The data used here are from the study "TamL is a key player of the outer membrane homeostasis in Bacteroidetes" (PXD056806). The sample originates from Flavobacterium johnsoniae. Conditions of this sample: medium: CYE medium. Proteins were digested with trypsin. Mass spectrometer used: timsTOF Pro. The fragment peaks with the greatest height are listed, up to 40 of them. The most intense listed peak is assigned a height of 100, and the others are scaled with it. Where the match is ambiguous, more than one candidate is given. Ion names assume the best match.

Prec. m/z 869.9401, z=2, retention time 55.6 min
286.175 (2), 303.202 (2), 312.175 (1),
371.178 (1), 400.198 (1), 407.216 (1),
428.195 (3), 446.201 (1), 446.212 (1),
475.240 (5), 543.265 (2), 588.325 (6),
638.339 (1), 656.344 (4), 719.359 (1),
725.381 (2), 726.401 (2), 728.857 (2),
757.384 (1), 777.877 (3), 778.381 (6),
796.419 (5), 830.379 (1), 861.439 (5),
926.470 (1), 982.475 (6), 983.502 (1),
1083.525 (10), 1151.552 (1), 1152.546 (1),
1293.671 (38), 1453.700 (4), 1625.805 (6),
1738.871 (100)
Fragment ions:
| m/z | ion |
|---|---|
| 312.175 | y2 +HR |
| 475.240 | y3 +Y |
| 588.325 | y4 +L |
| 725.381 | y5 +H |
| 796.419 | y6 +A |
| 982.475 | y8 +GE |
| 1083.525 | y9 +T |
| 1293.671 | y11 +PI |
| 1453.700 | y12 +C(cam) |
| 777.877 | y13^2 +T |
| 1625.805 | y14 +A |
| 286.175 | b3 +IAT |
| 446.212 | b4 +C(cam) |
| 543.265 | b5 +P |
| 656.344 | b6 +I |
| 757.384 | b7 +T |
| 1151.552 | b11 |
| 428.195 | b4-18 |
| 638.339 | b6-18 |
| 861.439 | prec-17^2 |
| 1738.871 | prec |
| 371.178 | internal C(cam)PI |
| 1152.546 | b11 M+1 |
Ranked matches:
- IATC(cam)PITGEAHLYHR, probability 0.99
Theoretical neutral mass: 1737.8621 Da | Share of listed intensity explained: 91% | Backbone bonds with an ion: 12 of 14 | From protein: Large ribosomal subunit protein bL32 (rpmF, A5FM90)